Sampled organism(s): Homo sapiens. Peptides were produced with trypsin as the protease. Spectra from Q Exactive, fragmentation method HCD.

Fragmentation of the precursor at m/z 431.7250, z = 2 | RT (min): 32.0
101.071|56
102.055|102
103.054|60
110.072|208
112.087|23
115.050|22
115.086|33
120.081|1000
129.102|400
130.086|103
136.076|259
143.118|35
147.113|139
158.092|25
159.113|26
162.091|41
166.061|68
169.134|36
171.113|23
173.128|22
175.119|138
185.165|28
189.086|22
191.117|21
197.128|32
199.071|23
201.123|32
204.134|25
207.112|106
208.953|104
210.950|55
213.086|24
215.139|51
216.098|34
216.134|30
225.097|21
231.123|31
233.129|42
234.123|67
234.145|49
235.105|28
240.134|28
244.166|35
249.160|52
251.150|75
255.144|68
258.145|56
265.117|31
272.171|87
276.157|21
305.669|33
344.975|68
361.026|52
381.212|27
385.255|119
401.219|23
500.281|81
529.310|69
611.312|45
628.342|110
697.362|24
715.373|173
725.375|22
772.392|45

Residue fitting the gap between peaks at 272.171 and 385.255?
The step is 113.084; leucine or isoleucine (L/I) has residue mass 113.084 and matches it.

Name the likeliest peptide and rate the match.
FSQDLPR
Probability correct: 99%

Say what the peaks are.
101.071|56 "immonium Q"
102.055|102 "?"
103.054|60 "?"
110.072|208 "?"
112.087|23 "immonium R-NH3"
115.050|22 "?"
115.086|33 "?"
120.081|1000 "immonium F"
129.102|400 "?"
130.086|103 "?"
136.076|259 "?"
143.118|35 "?"
147.113|139 "?"
158.092|25 "y1-NH3"
159.113|26 "?"
162.091|41 "?"
166.061|68 "?"
169.134|36 "?"
171.113|23 "?"
173.128|22 "?"
175.119|138 "y1"
185.165|28 "?"
189.086|22 "?"
191.117|21 "?"
197.128|32 "?"
199.071|23 "?"
201.123|32 "?"
204.134|25 "?"
207.112|106 "a2"
208.953|104 "?"
210.950|55 "?"
213.086|24 "?"
215.139|51 "?"
216.098|34 "int. SQ"
216.134|30 "?"
225.097|21 "?"
231.123|31 "?"
233.129|42 "?"
234.123|67 "?"
234.145|49 "?"
235.105|28 "b2"
240.134|28 "?"
244.166|35 "?"
249.160|52 "?"
251.150|75 "?"
255.144|68 "y2-NH3"
258.145|56 "?"
265.117|31 "?"
272.171|87 "y2"
276.157|21 "?"
305.669|33 "y5-H2O 2+"
344.975|68 "?"
361.026|52 "?"
381.212|27 "?"
385.255|119 "y3"
401.219|23 "?"
500.281|81 "y4"
529.310|69 "?"
611.312|45 "y5-NH3"
628.342|110 "y5"
697.362|24 "y6-H2O"
715.373|173 "y6"
725.375|22 "?"
772.392|45 "?"

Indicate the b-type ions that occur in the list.
b2.